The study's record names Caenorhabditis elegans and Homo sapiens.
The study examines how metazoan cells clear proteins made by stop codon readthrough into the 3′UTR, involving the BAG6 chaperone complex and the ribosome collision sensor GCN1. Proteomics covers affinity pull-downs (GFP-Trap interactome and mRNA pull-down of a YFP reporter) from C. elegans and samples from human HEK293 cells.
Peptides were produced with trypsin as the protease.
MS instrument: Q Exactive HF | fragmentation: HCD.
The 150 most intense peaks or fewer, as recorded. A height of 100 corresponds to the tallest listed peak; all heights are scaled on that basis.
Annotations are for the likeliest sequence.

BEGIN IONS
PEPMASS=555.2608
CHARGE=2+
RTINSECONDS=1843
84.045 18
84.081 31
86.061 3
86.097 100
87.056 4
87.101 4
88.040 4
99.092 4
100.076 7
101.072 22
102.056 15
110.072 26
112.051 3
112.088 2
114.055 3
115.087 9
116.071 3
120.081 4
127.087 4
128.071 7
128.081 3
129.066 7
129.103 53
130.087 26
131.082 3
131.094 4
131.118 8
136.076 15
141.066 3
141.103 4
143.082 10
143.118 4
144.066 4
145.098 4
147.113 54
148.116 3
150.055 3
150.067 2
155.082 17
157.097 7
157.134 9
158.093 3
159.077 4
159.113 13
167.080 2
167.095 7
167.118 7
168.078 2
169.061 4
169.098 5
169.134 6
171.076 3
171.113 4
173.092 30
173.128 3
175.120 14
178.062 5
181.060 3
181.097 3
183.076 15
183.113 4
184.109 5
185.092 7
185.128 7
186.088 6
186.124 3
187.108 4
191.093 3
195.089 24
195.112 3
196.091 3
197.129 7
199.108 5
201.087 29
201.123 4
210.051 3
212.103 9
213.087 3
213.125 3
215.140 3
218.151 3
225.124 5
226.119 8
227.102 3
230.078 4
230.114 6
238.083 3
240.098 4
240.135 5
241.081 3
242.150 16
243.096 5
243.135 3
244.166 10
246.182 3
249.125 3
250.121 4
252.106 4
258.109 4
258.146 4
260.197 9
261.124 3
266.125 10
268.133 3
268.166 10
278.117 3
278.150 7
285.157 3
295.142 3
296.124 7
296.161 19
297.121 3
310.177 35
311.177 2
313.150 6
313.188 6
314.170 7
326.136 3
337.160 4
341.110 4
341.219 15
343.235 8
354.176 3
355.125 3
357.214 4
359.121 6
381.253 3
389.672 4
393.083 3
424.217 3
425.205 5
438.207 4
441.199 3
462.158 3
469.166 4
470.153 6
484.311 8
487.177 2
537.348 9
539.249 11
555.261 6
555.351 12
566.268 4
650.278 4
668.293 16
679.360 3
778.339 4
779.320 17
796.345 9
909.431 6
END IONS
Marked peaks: 86.097 is imm. L/I | 147.113 is y1 | 129.103 is y1-H2O | 310.177 is y2 | 84.081 is imm. K-NH3 | 173.092 is a2 | 201.087 is b2 | 130.087 is y1-NH3 | 101.072 is imm. Q | 296.161 is b3-H2O | 84.045 is imm. E-H2O | 779.320 is y6-NH3 | 668.293 is y5 | 136.076 is imm. Y | 102.056 is a1 | 183.076 is b2-H2O | 539.249 is y4 | 796.345 is y6 | 314.170 is b3 | 313.188 is internal ALQ | 555.261 is precursor++ | 909.431 is y7 | 359.121 is internal END | 425.205 is y3 | 650.278 is y5-H2O | 87.101 is imm. L/I isotope | 778.339 is y6-H2O | 87.056 is imm. N | 389.672 is y6-H2O++ | 341.110 is internal END-H2O | 88.040 is imm. D | 326.136 is y5-NH3++ | 148.116 is y1 isotope | 424.217 is b4-H2O | 261.124 is y4-H2O++ | 487.177 is internal QEND | 311.177 is y2 isotope
Putative peptide: EALQENDYK, probability 99%
Modifications: none; Precursor mass error: +3.0 ppm; Matched intensity: 49%; Precursor neutral mass: 1108.507 Da; Residues the ladder does not order: E1-A2